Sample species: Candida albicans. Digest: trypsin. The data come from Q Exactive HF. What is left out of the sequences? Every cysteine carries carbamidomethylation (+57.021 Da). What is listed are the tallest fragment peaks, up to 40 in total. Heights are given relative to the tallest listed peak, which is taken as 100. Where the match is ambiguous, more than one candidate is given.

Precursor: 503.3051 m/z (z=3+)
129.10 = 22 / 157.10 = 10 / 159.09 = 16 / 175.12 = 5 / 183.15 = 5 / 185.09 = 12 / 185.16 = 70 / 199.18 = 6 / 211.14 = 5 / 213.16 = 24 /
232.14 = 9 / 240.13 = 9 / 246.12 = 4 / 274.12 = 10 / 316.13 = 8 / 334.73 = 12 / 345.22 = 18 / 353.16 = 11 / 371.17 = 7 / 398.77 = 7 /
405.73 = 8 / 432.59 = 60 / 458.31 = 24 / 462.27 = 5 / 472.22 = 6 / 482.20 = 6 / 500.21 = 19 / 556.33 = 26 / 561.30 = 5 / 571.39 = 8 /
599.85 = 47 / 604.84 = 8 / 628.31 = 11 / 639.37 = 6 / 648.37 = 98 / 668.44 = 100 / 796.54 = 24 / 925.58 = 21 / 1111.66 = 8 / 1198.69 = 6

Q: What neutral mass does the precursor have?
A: 1506.893 Da, which is the difference m/z − 1.00728 multiplied by 3.

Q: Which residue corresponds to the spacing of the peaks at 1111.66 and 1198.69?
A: Difference 87.03, in line with serine (S) (residue mass 87.03).

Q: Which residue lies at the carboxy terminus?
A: Arginine, i.e. R.

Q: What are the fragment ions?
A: y1 +R = 175.12, y2 +G = 232.14, y3 +I = 345.22, y4 +I = 458.31, y5 +I = 571.39, y6 +P = 668.44, y6(2+) = 334.73, y7 +K = 796.54, y7(2+) = 398.77, y8 +E = 925.58, y9 +W = 1111.66, y9(2+) = 556.33, y10 +S = 1198.69, y10(2+) = 599.85, y11(2+) +P = 648.37, y11(3+) = 432.59, b2 +IV = 213.16, y11-H2O(2+) = 639.37, a2 = 185.16, int. PS-CO = 157.10, int. PI-CO = 183.15, int. PS = 185.09, int. PI = 211.14, int. SW-CO = 246.12, int. SW = 274.12, int. WE = 316.13, int. PSW-H2O = 353.16, int. PSW = 371.17, int. PSWE = 500.21, int. PSWEK = 628.31, Imm-W = 159.09

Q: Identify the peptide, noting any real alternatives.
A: IVPSWEKPIIIGR (prob. 0.99)